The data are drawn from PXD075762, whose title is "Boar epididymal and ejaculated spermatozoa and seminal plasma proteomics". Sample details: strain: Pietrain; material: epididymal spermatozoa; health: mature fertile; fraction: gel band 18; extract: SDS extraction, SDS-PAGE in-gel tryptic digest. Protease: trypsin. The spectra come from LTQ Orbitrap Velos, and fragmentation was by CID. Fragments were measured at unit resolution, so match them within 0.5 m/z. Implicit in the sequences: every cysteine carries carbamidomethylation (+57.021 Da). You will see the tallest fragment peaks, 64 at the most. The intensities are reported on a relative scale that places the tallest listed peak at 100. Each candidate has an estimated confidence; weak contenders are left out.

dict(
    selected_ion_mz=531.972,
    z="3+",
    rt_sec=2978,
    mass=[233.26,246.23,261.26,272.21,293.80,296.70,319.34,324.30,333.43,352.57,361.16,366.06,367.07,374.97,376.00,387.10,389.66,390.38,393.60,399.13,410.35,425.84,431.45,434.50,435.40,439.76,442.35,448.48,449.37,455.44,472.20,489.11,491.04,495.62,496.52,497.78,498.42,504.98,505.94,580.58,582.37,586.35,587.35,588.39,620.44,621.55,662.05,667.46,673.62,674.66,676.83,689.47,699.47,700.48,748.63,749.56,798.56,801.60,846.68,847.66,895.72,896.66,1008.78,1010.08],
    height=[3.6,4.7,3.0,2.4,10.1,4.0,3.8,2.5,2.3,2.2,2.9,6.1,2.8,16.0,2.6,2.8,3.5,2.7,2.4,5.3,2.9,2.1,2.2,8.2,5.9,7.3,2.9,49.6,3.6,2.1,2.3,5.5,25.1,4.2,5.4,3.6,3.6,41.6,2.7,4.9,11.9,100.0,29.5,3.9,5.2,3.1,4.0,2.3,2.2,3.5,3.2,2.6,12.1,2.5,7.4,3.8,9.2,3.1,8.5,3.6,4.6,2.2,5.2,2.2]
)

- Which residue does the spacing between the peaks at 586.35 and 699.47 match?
  That is a gap of 113.12, so it matches leucine or isoleucine (L/I) (residue mass 113.08).

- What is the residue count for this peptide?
  The peptide has 14 residues.

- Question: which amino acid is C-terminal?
  The residue is arginine (R).

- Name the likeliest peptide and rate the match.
  1. PGRVPLQFLPNEAR: good

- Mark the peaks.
  586.35 [y5+]; 448.48 [b8++]; 504.98 [b9++]; 587.35 [y5+ isotope]; 374.97 [b7++]; 699.47 [y6+]; 293.80 [y5++]; 846.68 [y7+]; 748.63 [b7+]; 620.44 [b6+]; 1008.78 [b9+]; 246.23 [y2+]; 895.72 [b8+]; 749.56 [b7+ isotope]; 847.66 [y7+ isotope]; 410.35 [b4+]; 700.48 [y6+ isotope]; 896.66 [b8+ isotope]

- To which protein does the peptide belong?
  NADH dehydrogenase [ubiquinone] 1 subunit C2 (NDUFC2, A0A4X1UCN9), residues 8 to 21.

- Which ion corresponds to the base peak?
  The signal at m/z 586.35 is annotated y5+: the last 5 residues (PNEAR), charge 1+.

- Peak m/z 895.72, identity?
  mz=895.72; ion=b8+; description=the first 8 residues (PGRVPLQF), charge 1+